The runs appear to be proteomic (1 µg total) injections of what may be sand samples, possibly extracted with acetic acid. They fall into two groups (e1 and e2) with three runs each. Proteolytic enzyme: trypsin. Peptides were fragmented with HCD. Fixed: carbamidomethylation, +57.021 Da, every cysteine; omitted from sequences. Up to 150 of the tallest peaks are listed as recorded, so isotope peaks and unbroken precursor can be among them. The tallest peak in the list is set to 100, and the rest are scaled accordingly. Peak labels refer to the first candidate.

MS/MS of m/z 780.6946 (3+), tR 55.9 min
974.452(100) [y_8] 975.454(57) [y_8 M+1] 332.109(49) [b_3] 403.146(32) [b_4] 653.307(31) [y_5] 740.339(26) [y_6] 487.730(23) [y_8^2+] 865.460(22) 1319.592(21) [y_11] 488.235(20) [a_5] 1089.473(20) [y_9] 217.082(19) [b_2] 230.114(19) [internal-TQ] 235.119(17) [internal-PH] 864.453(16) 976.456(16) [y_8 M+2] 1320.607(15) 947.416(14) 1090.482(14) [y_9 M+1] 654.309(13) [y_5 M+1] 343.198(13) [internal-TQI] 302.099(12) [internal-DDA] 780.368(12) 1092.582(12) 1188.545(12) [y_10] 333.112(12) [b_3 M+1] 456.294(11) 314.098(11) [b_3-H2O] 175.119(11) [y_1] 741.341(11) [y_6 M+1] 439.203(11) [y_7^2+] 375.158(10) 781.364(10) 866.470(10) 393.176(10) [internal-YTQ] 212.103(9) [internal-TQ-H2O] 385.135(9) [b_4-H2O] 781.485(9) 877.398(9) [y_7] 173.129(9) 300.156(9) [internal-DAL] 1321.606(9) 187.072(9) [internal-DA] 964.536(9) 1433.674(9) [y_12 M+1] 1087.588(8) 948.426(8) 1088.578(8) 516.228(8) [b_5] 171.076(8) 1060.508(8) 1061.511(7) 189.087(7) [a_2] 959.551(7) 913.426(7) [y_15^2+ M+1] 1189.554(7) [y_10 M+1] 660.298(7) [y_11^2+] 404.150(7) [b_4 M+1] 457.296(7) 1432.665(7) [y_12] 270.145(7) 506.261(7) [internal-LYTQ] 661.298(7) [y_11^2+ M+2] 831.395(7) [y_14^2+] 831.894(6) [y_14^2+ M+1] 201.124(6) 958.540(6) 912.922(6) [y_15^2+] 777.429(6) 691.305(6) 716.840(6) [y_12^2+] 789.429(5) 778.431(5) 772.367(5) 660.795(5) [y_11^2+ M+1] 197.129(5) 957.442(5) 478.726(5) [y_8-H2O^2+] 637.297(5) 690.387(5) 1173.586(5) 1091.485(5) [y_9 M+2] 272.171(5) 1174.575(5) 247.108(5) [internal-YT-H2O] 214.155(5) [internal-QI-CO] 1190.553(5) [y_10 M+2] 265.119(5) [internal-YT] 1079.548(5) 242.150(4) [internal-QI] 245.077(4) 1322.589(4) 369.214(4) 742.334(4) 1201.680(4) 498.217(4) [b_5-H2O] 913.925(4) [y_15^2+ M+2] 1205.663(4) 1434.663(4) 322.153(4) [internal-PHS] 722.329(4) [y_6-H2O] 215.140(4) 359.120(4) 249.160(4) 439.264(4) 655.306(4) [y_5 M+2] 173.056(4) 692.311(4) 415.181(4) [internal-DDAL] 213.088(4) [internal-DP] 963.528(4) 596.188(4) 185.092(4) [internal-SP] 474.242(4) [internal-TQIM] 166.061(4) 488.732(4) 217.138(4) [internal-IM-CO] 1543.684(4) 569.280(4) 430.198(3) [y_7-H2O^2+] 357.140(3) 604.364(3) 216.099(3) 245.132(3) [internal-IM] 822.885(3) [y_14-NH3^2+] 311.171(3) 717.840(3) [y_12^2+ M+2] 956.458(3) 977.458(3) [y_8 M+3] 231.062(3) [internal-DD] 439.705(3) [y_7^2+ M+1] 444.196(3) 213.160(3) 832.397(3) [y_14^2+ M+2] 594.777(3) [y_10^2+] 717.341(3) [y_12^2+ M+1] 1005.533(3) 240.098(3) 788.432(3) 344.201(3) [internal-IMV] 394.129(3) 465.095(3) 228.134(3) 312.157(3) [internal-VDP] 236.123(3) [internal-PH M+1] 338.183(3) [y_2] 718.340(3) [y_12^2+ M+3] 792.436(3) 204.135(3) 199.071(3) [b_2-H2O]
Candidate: TDDALYTQIMVDPHSPSMYR
Match confidence: 99%
Modified residues: none
Elemental formula: C101H154N26O34S2
Precursor mass error: +2.5 ppm
Backbone bonds with an ion: 15 of 19
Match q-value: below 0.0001